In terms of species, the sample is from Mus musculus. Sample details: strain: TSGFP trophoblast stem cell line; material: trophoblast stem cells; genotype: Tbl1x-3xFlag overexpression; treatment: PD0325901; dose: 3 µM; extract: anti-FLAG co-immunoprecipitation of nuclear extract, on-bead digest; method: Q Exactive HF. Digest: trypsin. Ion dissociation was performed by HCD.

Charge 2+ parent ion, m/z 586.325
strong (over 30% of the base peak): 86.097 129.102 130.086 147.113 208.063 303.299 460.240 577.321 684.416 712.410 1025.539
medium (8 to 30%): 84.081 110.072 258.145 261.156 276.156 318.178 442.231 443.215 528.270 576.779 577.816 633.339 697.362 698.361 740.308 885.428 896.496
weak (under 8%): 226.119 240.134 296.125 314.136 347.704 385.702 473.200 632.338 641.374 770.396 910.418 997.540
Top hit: RGVLQSAPSEK
Est. probability: 90%
PTMs: none | Chemical formula: C49H86N16O17 | Calculated monoisotopic mass: 1170.6357 Da | Matched intensity: 67% | Protein match: Ankyrin repeat domain-containing protein 11 (Ankrd11, E9Q4F7) | Residues: 601-611 | Residues the ladder does not order: R1-S6, P8-S9
Ions assigned: 84.081: Imm-K-NH3, 86.097: Imm-L/I, 129.102: y1-H2O, 130.086: y1-NH3, 147.113: y1, 258.145: y2-H2O, 276.156: y2, 296.125: internal PSE-H2O, 314.136: internal PSE, 347.704: b7-H2O 2+, 442.231: y4-H2O, 443.215: y4-NH3, 460.240: y4, 577.321: precursor-H2O 2+, 577.816: precursor-NH3 2+, 641.374: b6, 684.416: a7, 712.410: b7, 896.496: b9, 997.540: y10-H2O, 1025.539: b10